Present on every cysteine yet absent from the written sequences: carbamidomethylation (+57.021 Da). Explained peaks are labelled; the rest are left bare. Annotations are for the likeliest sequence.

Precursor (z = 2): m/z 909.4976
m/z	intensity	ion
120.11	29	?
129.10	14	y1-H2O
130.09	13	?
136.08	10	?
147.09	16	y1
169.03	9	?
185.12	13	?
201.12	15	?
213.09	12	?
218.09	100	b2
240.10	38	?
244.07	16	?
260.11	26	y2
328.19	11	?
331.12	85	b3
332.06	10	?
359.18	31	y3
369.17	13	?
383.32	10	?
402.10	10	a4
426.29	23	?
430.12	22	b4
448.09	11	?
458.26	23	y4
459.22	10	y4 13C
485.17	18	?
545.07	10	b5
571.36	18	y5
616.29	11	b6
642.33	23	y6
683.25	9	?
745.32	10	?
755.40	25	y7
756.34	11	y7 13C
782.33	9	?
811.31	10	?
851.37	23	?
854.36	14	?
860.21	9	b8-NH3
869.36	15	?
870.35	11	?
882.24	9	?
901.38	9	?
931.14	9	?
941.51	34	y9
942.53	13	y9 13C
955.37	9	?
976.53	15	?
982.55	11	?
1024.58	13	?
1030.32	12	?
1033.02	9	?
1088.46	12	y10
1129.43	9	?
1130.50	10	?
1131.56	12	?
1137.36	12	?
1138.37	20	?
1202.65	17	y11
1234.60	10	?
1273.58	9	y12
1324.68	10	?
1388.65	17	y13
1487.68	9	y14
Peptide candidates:
* GCIVDANM(+15.99)SVLALVVLK [secure, 99%]
PTMs: oxidation on M8
Chemical formula: C79H140N20O24S2
Calculated mass: 1816.9791 Da
Backbone bonds with an ion: 14 of 16
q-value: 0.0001

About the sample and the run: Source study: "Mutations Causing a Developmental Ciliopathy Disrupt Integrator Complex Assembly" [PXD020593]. The study covers Drosophila melanogaster and Homo sapiens. Experimental condition: strain: S2. Protein digestion was performed with trypsin. The instrument used was Orbitrap Fusion. Fragments were measured at unit resolution, so match them within 0.5 m/z.